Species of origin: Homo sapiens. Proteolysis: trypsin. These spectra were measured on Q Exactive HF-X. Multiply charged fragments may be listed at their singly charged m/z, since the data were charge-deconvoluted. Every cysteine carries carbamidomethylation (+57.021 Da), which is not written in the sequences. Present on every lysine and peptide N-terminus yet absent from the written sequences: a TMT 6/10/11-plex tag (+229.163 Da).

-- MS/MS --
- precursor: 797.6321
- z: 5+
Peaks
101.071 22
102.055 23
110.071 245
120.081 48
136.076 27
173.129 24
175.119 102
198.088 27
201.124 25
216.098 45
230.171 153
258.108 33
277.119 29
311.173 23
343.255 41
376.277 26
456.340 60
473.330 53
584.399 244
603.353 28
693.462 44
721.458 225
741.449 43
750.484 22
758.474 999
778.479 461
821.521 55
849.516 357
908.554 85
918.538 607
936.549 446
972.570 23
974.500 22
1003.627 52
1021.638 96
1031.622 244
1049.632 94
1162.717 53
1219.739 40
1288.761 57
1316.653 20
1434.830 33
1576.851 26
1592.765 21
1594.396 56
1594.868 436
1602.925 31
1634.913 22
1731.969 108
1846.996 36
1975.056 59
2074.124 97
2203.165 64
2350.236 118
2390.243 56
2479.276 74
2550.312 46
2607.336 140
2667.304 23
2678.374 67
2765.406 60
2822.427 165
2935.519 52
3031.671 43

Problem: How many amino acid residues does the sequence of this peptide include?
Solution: Residue count: 31.

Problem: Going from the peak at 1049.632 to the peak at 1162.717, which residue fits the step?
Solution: The step is 113.085; leucine or isoleucine (L/I) has residue mass 113.084 and matches it.

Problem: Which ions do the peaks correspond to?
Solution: 101.071 immonium Q | 102.055 immonium E | 110.071 immonium H | 120.081 immonium F | 173.129 int SL-28 | 175.119 y1 | 198.088 int GAS-18 | 201.124 int SL | 216.098 int GAS | 230.171 tag ion | 258.108 int GAE | 277.119 int EF | 343.255 b1 | 456.340 b2 | 584.399 b3 | 693.462 a4 | 721.458 b4 | 741.449 y4-17 | 750.484 a5 | 758.474 y4 | 778.479 b5 | 821.521 a6 | 849.516 b6 | 908.554 a7 | 918.538 b7-18 | 936.549 b7 | 972.570 y6 | 1021.638 a8 | 1031.622 b8-18 | 1049.632 b8 | 1162.717 b9 | 1219.739 b10 | 1288.761 b11-18 | 1434.830 b13 | 1602.925 y10 | 1634.913 b15 | 1731.969 y11 | 1846.996 y12 | 1975.056 y13 | 2074.124 y14 | 2203.165 y15 | 2350.236 y16 | 2479.276 y17 | 2550.312 y18 | 2607.336 y19 | 2678.374 y20 | 2765.406 y21 | 2822.427 y22 | 2935.519 y23

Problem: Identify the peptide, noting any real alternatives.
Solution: LLQHGASLLGSAGAEFEVQDEKSGEVDPKER (prob. 99%)

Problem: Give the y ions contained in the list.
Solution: y1, y4, y6, y10, y11, y12, y13, y14, y15, y16, y17, y18, y19, y20, y21, y22 and y23.

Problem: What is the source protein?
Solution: TATA-binding protein-associated factor 172 (BTAF1, O14981), residues 111 to 141.

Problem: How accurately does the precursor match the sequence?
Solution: Computed m/z 797.6314, giving +0.8 ppm error.

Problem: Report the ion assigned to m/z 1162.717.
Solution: Assignment for m/z 1162.717: b9, i.e. the first 9 residues (LLQHGASLL), charge 1+.